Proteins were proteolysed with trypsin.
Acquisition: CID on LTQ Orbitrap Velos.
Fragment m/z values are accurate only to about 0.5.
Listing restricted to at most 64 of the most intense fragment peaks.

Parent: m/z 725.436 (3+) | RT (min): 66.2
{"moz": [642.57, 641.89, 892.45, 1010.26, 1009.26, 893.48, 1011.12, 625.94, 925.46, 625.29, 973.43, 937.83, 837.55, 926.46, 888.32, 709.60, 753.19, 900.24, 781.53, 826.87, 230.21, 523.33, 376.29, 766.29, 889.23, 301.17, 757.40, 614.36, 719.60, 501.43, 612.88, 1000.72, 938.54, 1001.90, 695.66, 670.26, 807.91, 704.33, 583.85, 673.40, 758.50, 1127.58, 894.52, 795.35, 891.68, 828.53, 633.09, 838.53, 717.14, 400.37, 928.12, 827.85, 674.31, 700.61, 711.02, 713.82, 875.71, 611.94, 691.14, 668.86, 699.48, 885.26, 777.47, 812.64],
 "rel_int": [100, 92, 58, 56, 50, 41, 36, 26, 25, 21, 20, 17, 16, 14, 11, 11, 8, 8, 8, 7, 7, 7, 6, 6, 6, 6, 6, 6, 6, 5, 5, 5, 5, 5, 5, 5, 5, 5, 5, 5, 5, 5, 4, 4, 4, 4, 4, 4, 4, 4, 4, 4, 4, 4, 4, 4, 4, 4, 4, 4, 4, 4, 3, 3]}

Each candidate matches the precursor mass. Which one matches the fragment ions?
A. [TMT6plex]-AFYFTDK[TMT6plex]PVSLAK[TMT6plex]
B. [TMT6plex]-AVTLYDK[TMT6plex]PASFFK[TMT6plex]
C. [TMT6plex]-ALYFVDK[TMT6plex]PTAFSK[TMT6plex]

B: [TMT6plex]-AVTLYDK[TMT6plex]PASFFK[TMT6plex].

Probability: 99%
Peaks accounted for: 301.17 (b1) | 376.29 (y1) | 400.37 (b2) | 501.43 (b3) | 523.33 (y2) | 614.36 (b4) | 625.29 (b7(2+)) | 641.89 (y7(2+)) | 670.26 (y3) | 699.48 (y8(2+)) | 709.60 (b9(2+)) | 753.19 (b10(2+)) | 757.40 (y4) | 777.47 (b5) | 837.55 (y10(2+)) | 888.32 (y11(2+)) | 892.45 (b6) | 893.48 (b6 iso1) | 900.24 (b12(2+)) | 925.46 (y6) | 926.46 (y6 iso1) | 937.83 (y12(2+))